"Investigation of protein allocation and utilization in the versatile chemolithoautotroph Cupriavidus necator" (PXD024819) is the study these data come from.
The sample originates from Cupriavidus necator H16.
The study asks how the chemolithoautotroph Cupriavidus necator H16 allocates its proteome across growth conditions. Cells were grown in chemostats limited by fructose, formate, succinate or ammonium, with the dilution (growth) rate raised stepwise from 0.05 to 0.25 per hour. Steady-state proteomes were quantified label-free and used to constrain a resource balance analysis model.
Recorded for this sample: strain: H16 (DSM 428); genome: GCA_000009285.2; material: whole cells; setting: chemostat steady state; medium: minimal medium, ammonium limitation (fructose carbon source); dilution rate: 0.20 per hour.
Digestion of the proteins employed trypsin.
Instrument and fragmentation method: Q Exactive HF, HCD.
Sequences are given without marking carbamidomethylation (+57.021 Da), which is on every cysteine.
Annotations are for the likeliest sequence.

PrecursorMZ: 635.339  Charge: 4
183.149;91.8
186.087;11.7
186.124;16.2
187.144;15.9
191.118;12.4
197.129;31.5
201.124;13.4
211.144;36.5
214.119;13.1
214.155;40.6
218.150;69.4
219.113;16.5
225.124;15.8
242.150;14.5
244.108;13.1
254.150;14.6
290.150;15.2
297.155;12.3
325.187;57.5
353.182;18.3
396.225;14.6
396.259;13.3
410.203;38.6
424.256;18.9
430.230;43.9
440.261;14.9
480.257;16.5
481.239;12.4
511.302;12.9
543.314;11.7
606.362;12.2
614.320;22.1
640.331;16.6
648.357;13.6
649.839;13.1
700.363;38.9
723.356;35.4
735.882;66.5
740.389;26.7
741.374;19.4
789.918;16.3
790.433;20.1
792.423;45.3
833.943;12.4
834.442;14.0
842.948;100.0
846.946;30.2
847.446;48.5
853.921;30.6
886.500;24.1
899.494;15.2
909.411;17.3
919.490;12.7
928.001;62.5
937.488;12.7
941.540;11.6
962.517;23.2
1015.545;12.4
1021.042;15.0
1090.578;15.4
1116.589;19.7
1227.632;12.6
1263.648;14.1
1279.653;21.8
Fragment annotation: 440.261 y4 | 511.302 y5 +A | 648.357 y6 +H | 790.433 y8 +AA | 962.517 y10 +TA | 1090.578 y11 +Q | 1227.632 y12 +H | 614.320 y12^2 | 649.839 y13^2 +A | 700.363 y14^2 +T | 735.882 y15^2 +A | 792.423 y16^2 +L | 842.948 y17^2 +T | 899.494 y18^2 +I | 928.001 y19^2 +G | 1021.042 y20^2 +W | 242.150 b2 +QL | 741.374 b8 | 833.943 y17-H2O^2 | 834.442 y17-NH3^2 | 919.490 y19-NH3^2 | 225.124 b2-NH3 | 353.182 b4-NH3 | 410.203 b5-NH3 | 480.257 b6-H2O | 481.239 b6-NH3 | 723.356 b8-H2O | 937.488 b10-H2O | 214.155 a2 | 186.087 internal GAG | 214.119 internal AAA | 244.108 internal WG
Matches: {"QLGAGAWGITLATAHQTAAAHAHGVK": 0.99}
Mods: none
Bonds covered: 16 of 25
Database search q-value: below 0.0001
Protein match: Amino acid aldolase or racemase (H16_B1211, Q0K1X3)
Species: Cupriavidus necator
Neutral mass: 2537.327 Da